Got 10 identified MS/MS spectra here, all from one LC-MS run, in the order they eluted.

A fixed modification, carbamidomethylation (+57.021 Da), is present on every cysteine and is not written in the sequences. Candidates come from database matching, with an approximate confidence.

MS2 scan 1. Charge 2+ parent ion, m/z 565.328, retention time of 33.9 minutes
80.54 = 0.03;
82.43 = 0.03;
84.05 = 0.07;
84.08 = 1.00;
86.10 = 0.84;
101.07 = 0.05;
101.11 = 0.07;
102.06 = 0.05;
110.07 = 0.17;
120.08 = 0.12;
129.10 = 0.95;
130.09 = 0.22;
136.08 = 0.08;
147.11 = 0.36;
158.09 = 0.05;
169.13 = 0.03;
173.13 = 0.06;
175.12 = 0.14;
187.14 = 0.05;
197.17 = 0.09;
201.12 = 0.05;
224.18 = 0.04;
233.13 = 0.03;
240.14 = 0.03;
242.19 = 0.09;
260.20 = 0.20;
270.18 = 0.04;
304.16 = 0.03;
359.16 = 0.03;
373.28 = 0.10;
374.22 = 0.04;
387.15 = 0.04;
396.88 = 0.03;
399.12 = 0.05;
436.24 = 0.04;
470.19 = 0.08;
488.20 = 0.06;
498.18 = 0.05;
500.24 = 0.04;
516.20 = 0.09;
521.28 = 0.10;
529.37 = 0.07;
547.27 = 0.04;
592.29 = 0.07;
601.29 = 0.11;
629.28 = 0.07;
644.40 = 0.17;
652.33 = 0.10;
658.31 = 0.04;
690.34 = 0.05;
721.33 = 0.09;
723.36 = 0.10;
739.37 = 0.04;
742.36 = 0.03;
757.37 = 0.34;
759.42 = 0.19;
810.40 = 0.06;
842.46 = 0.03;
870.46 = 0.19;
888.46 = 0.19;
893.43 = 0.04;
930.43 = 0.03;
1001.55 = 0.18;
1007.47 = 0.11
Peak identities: Imm-E-H2O = 84.05; Imm-K-NH3 = 84.08; Imm-L/I = 86.10; a1 = 101.11; Imm-E = 102.06; y1-H2O = 129.10; y1-NH3 = 130.09; y1 = 147.11; b2-H2O = 224.18; b2 = 242.19; y2 = 260.20; int. GVI = 270.18; y3 = 373.28; int. DDGV = 387.15; y5 = 529.37; b5 = 601.29; y6 = 644.40; b6 = 658.31; b7-H2O = 739.37; b7 = 757.37; y7 = 759.42; a8 = 842.46; b8 = 870.46; y8 = 888.46; y9 = 1001.55
Proposed peptides:
1) KLEDDGVILK | high
Formula: C50H88N12O17
Share of listed intensity explained: 70%

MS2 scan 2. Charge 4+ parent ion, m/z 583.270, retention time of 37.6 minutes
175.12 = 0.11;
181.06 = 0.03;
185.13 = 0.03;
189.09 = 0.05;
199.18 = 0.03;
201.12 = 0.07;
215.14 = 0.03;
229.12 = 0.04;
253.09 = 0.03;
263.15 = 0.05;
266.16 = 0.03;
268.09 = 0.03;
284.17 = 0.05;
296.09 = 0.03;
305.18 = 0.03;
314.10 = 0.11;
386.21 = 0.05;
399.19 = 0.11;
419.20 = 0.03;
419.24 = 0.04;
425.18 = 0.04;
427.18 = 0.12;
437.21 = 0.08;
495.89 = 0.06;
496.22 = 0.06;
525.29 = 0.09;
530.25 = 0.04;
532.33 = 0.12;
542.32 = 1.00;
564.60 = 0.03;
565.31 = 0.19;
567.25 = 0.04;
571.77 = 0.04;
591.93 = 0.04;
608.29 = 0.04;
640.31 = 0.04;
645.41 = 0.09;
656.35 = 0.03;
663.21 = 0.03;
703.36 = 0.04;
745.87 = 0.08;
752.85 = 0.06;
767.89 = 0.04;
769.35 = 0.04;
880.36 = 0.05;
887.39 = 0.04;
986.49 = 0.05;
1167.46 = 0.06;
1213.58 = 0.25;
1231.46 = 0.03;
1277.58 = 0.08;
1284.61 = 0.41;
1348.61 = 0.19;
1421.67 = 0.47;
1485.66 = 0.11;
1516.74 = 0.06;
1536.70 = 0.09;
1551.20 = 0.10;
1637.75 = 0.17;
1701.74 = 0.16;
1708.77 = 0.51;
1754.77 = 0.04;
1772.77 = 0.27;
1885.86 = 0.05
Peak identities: y1 = 175.12; a2 = 189.09; y4-NH3^2+ = 263.15; b3-H2O = 314.10; int. ATDH = 425.18; b4-H2O = 427.18; y12^3+ = 495.89; y4-NH3 = 525.29; y8^2+ = 530.25; y4 = 542.32; y5-NH3 = 640.31; y10-CH4SO = 1213.58; y10 = 1277.58; y11-CH4SO = 1284.61; y11 = 1348.61; y12-CH4SO = 1421.67; y12 = 1485.66; y13-CH4SO = 1536.70; y14-CH4SO = 1637.75; y14 = 1701.74; y15-CH4SO = 1708.77; y15-H2O = 1754.77; y15 = 1772.77; y16 = 1885.86
Proposed peptides:
1) ESDLIATDHAAM[Oxidation]ECIDPNRR | fairly high
Formula: C93H152N30O36S2
Share of listed intensity explained: 68%

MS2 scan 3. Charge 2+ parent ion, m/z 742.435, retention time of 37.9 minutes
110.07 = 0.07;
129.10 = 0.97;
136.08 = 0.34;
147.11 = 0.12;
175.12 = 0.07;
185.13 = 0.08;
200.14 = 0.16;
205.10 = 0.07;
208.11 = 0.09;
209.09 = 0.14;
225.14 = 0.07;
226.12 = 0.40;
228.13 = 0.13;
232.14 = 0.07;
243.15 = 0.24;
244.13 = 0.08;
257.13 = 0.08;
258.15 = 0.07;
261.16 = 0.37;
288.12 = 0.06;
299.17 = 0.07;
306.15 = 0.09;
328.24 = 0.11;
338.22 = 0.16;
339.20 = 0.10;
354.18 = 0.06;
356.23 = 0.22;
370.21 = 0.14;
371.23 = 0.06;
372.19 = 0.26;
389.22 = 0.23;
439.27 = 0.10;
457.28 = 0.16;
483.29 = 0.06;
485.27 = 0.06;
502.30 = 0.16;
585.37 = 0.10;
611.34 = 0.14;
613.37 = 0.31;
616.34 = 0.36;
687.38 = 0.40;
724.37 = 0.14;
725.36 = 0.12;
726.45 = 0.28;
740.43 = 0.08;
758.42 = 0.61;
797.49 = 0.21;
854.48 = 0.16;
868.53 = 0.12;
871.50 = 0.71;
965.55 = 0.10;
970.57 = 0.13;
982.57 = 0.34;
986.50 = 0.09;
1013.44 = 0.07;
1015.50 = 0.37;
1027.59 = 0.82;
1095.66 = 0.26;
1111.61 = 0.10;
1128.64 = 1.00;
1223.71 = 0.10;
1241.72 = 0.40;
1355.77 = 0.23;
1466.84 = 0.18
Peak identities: y1-H2O = 129.10; y1 = 147.11; int. IA = 185.13; int. NI-CO = 200.14; b2-H2O = 225.14; b2-NH3 = 226.12; int. NI = 228.13; b2 = 243.15; y2-NH3 = 244.13; int. AAN = 257.13; int. TGV = 258.15; y2 = 261.16; int. ANI = 299.17; a3 = 328.24; b3-H2O = 338.22; b3-NH3 = 339.20; b3 = 356.23; int. IAAN = 370.21; int. ITGV = 371.23; y3-NH3 = 372.19; y3 = 389.22; b4-H2O = 439.27; b4 = 457.28; y4-NH3 = 485.27; y4 = 502.30; a6 = 585.37; b6 = 613.37; y5 = 616.34; y6 = 687.38; b7 = 726.45; y7 = 758.42; b8 = 797.49; y8-NH3 = 854.48; b9 = 868.53; y8 = 871.50; b10-NH3 = 965.55; y9 = 970.57; b10 = 982.57; y10 = 1027.59; b11 = 1095.66; y11-NH3 = 1111.61; y11 = 1128.64; b12 = 1223.71; y12 = 1241.72; y13 = 1355.77
Proposed peptides:
1) KNITGVIAANIQNK | high
Formula: C64H114N20O20
Share of listed intensity explained: 83%

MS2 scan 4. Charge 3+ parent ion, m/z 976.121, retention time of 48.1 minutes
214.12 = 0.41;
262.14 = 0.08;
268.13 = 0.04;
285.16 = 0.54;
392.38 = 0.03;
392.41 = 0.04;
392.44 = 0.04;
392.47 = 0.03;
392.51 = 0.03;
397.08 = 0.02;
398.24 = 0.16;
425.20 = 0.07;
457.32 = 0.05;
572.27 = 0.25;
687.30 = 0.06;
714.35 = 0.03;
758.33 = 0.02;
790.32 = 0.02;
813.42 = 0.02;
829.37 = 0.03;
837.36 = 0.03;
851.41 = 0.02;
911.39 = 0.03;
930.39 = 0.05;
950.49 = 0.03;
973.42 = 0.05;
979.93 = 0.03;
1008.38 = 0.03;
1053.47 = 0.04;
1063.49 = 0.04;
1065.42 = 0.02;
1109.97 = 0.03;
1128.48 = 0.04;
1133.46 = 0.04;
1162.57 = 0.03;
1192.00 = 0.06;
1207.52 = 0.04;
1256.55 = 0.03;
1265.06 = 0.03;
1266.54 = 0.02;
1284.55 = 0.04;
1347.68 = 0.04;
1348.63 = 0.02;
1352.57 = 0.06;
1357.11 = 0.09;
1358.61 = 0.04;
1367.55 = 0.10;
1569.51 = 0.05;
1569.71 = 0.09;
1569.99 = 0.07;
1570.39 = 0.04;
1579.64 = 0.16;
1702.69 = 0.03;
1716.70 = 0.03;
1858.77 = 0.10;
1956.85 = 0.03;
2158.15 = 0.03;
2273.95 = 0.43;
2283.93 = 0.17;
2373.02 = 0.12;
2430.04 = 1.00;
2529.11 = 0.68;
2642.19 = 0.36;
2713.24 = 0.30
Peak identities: b2 = 214.12; y2 = 262.14; b3-NH3 = 268.13; b3 = 285.16; b4 = 398.24; y3 = 425.20; y4 = 572.27; y5 = 687.30; y6 = 758.33; y14^2+ = 790.32; y7 = 829.37; y9 = 973.42; y20-H2O^2+ = 1128.48; y10 = 1133.46; y23-NH3^2+ = 1256.55; y23^2+ = 1265.06; y25^2+ = 1357.11; y12 = 1367.55; y14 = 1579.64; y15 = 1716.70; y20 = 2273.95; y21 = 2373.02; y22 = 2430.04; y23 = 2529.11; y24 = 2642.19; y25 = 2713.24
Proposed peptides:
1) NVAIVGVGSQERHPDSFCSGAADFYDK | high
Formula: C126H188N36O43S
Share of listed intensity explained: 76%

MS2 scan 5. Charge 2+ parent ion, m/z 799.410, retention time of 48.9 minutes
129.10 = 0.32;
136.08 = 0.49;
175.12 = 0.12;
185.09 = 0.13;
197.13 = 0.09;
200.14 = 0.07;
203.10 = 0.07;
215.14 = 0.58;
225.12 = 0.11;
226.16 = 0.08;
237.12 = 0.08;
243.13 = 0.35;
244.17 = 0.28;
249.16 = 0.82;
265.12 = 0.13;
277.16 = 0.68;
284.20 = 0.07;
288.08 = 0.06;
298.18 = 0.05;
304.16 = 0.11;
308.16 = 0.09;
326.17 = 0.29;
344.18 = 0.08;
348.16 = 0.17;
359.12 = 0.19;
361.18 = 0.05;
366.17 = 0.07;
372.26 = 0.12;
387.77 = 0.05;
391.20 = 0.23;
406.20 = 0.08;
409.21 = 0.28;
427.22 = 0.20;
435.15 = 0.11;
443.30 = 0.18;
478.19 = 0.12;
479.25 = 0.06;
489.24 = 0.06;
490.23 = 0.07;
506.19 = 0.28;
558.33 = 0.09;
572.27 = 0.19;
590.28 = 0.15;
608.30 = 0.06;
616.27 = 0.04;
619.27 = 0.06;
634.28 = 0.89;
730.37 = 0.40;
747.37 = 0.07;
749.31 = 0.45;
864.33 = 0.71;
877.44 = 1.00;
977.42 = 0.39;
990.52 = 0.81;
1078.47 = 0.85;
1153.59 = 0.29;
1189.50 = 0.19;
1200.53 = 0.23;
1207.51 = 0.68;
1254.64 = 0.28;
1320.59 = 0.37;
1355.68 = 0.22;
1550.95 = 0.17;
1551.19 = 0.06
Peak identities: y1-H2O = 129.10; Imm-Y = 136.08; a2 = 215.14; b2-H2O = 225.12; y2-H2O = 226.16; b2 = 243.13; y2 = 244.17; int. GDD = 288.08; b3-H2O = 326.17; b3 = 344.18; int. TTY-H2O = 348.16; int. GDDA = 359.12; int. TTY = 366.17; y3 = 372.26; b4-H2O = 427.22; int. FGDD = 435.15; y4 = 443.30; int. LTTY = 479.25; y5 = 558.33; b5-H2O = 590.28; b5 = 608.30; y7 = 730.37; y8 = 877.44; y9 = 990.52; y10 = 1153.59; y11 = 1254.64; y12 = 1355.68
Proposed peptides:
1) ELTTYIFGDDAKPK | high
Formula: C73H112N16O24
Share of listed intensity explained: 44%
Likely interfering peptide: LYIETLDDGSGEER (2+), giving y1 = 175.12; b2 = 277.16; y2 = 304.16; y4 = 490.23; y6 = 634.28; y7 = 749.31; y8 = 864.33; y9 = 977.42; y10 = 1078.47; y11 = 1207.51; y12 = 1320.59

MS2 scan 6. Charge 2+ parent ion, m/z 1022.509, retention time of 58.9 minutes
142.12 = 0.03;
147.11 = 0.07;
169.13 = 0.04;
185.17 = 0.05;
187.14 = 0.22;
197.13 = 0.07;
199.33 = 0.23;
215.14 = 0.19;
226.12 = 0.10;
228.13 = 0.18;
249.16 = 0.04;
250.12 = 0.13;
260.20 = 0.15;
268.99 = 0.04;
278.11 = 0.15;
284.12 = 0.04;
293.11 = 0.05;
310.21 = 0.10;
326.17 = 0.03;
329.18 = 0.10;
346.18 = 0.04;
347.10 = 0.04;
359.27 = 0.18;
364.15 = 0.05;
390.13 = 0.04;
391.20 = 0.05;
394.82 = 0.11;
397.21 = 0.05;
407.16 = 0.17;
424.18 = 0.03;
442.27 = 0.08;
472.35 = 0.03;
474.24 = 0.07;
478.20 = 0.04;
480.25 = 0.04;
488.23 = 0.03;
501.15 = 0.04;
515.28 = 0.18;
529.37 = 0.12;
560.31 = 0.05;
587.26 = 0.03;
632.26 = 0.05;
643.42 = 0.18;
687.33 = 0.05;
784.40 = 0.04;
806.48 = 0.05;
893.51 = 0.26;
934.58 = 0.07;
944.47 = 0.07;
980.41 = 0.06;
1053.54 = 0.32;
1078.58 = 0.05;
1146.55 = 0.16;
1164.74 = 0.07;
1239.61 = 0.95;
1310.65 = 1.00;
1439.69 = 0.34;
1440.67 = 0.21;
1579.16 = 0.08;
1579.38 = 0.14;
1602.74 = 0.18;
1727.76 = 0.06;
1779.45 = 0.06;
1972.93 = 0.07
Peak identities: y1 = 147.11; a2 = 187.14; b2-H2O = 197.13; b2 = 215.14; int. IN = 228.13; int. NY-CO = 250.12; y2 = 260.20; int. NY = 278.11; int. YE = 293.11; b3-H2O = 310.21; int. TIN = 329.18; int. GEC = 347.10; y3 = 359.27; int. YEA = 364.15; int. INY = 391.20; int. NYE = 407.16; b4 = 442.27; y4 = 472.35; int. NYEA = 478.20; y5 = 529.37; y6 = 643.42; y7 = 806.48; y8 = 893.51; y9 = 1053.54; y11 = 1239.61; y12 = 1310.65; y13 = 1439.69; y14 = 1602.74
Proposed peptides:
1) LTINYEAGECSYNGIVLK | high
Formula: C90H142N22O30S
Share of listed intensity explained: 68%

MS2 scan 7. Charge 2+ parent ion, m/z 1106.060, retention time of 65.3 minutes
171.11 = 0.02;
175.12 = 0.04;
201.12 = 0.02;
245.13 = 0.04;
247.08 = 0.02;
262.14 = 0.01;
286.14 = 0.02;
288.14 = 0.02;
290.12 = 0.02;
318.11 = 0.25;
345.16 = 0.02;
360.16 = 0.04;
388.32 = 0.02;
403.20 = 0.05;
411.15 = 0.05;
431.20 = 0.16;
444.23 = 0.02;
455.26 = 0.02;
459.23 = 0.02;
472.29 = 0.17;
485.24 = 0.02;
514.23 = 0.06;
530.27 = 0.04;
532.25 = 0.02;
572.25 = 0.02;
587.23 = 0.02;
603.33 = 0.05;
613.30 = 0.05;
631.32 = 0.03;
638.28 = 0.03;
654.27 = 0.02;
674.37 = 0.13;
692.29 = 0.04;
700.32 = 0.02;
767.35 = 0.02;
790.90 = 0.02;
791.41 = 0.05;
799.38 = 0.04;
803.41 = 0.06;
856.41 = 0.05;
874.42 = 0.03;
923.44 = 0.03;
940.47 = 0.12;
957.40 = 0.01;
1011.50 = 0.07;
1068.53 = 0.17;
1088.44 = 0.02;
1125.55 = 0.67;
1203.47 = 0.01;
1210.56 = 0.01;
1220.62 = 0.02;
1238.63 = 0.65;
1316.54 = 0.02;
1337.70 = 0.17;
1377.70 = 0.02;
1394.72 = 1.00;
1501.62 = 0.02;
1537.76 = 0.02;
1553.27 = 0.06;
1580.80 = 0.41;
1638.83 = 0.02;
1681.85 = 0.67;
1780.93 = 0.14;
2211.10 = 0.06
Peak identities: int. LG = 171.11; y1 = 175.12; int. VT = 201.12; int. ML = 245.13; int. DM = 247.08; int. TW = 288.14; a3 = 290.12; b3 = 318.11; int. TWG = 345.16; int. DML = 360.16; a4 = 403.20; b4 = 431.20; int. VTWG = 444.23; y4-NH3 = 455.26; int. DMLV = 459.23; y4 = 472.29; b5 = 530.27; y5 = 603.33; b6-H2O = 613.30; b6 = 631.32; y6 = 674.37; y15^2+ = 790.90; b7-H2O = 799.38; y7 = 803.41; b8-H2O = 856.41; b8 = 874.42; y8-NH3 = 923.44; y8 = 940.47; y9 = 1011.50; y10 = 1068.53; y11 = 1125.55; y12-H2O = 1220.62; y12 = 1238.63; y13 = 1337.70; y14-NH3 = 1377.70; y14 = 1394.72; b15 = 1537.76; y15 = 1580.80; y16 = 1681.85; y17 = 1780.93; precursor = 2211.10
Proposed peptides:
1) ADMLVTWGVLGGAHEAMPTVR | high
Formula: C97H155N27O28S2
Share of listed intensity explained: 90%

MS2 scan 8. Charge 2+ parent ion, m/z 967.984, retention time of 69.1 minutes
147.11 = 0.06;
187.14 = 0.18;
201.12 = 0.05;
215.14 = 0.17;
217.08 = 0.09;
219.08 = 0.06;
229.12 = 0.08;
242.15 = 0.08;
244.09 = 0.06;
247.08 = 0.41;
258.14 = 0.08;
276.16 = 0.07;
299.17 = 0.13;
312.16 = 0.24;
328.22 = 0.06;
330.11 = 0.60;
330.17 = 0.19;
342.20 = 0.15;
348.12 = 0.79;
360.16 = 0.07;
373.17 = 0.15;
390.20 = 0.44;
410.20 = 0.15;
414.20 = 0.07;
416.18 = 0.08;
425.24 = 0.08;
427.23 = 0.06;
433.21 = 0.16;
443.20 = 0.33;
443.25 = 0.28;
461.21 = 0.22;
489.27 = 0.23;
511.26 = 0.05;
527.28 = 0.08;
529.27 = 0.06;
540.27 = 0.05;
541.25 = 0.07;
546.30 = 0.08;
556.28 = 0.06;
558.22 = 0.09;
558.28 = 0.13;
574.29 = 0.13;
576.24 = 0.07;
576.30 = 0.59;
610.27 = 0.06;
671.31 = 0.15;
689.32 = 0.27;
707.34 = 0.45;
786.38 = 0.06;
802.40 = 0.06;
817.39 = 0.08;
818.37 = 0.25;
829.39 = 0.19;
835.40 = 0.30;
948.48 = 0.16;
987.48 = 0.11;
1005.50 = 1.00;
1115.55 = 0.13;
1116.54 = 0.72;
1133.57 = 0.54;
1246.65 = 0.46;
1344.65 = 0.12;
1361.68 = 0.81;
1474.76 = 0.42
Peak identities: y1 = 147.11; int. TL-CO = 187.14; int. LD-CO = 201.12; int. TL = 215.14; int. DT = 217.08; a2 = 219.08; int. LD = 229.12; int. IQ = 242.15; int. NE = 244.09; b2 = 247.08; y2-H2O = 258.14; y2 = 276.16; int. IQG = 299.17; int. DTL-H2O = 312.16; int. TLL = 328.22; b3-H2O = 330.11; int. DTL = 330.17; int. LLD = 342.20; b3 = 348.12; y3-NH3 = 373.17; y3 = 390.20; int. DIQG = 414.20; int. QGLQ = 427.23; a4 = 433.21; b4-H2O = 443.20; int. DTLL = 443.25; b4 = 461.21; y4 = 489.27; a5 = 546.30; b5-H2O = 556.28; b5 = 574.29; y5 = 576.30; b6-H2O = 671.31; b6 = 689.32; y6 = 707.34; b7 = 802.40; y7-H2O = 817.39; y7-NH3 = 818.37; y7 = 835.40; y8 = 948.48; b9 = 987.48; y9 = 1005.50; y10-H2O = 1115.55; y10-NH3 = 1116.54; y10 = 1133.57; y11 = 1246.65; y12-NH3 = 1344.65; y12 = 1361.68; y13 = 1474.76
Proposed peptides:
1) MDTLLDIQGLQMSVNEK | high
Formula: C81H139N21O29S2
Share of listed intensity explained: 91%

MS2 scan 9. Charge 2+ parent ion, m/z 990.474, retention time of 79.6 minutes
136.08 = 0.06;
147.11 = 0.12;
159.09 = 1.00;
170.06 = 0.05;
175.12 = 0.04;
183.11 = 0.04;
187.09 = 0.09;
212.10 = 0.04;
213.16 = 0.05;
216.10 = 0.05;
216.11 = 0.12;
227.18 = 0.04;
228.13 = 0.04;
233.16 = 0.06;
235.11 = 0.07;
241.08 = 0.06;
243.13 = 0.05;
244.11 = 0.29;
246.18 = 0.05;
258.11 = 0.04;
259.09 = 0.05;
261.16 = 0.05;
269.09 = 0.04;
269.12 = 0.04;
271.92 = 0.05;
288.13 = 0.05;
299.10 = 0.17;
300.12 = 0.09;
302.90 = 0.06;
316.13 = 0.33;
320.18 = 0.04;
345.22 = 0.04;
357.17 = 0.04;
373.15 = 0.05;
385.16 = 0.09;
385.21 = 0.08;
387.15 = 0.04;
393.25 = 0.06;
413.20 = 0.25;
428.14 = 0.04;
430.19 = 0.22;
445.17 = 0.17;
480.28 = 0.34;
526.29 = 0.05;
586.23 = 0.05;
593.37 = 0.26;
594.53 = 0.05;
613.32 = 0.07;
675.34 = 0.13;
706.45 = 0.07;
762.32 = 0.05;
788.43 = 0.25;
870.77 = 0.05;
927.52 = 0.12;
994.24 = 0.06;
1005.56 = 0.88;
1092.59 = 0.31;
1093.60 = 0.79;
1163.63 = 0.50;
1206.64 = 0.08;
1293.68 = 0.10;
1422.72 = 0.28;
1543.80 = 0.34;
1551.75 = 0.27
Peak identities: y1 = 147.11; Imm-W = 159.09; a2 = 216.11; int. IL = 227.18; int. SF = 235.11; int. EE-H2O = 241.08; b2 = 244.11; y2 = 246.18; int. EE = 259.09; int. WE-CO = 288.13; int. PSD = 300.12; int. WE = 316.13; int. SPSD = 387.15; y3 = 393.25; int. PSDI = 413.20; b3 = 430.19; int. WEE = 445.17; y4 = 480.28; int. PSDIL = 526.29; y5 = 593.37; int. PSDILS = 613.32; y6 = 706.45; y9 = 1005.56; y10 = 1092.59; y11 = 1163.63
Proposed peptides:
1) GWWEEEASPSDILSFVK | high
Formula: C92H130N20O29
Share of listed intensity explained: 58%

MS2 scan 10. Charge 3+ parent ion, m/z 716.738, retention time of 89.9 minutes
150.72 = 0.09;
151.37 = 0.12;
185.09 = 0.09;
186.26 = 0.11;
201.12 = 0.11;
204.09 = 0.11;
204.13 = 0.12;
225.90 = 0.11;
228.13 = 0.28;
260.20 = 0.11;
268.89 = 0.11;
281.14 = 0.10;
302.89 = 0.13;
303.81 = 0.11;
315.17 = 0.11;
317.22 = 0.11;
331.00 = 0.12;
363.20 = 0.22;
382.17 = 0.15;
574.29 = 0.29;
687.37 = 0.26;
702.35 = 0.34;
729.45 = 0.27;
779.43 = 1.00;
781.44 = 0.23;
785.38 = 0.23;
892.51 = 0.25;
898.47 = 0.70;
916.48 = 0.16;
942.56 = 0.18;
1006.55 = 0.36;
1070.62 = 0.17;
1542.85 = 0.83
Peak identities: int. SL = 201.12; int. IN = 228.13; y2 = 260.20; b5 = 574.29; b6 = 687.37; int. PEAYLQ = 702.35; y7 = 779.43; y8 = 892.51; b8-H2O = 898.47; b8 = 916.48; y9 = 1006.55
Proposed peptides:
1) IPEAYLQTIINIGDFSLIK | fairly high
Formula: C101H162N22O29
Share of listed intensity explained: 50%

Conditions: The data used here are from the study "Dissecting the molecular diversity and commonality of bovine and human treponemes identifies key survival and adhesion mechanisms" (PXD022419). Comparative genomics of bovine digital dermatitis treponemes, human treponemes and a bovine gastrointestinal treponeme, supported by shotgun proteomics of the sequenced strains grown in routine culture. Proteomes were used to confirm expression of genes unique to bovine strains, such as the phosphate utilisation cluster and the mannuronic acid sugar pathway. Cell pellets lysed in SDS/DTT with heating and sonication, FASP digestion with trypsin, desalted; nanoLC on a 50 cm C18 column with a 90 min gradient; Q Exactive data-dependent top-10 HCD. Experimental condition: organism: Treponema phagedenis; material: cell pellet. Proteins were digested with trypsin. Which instrument? Q Exactive.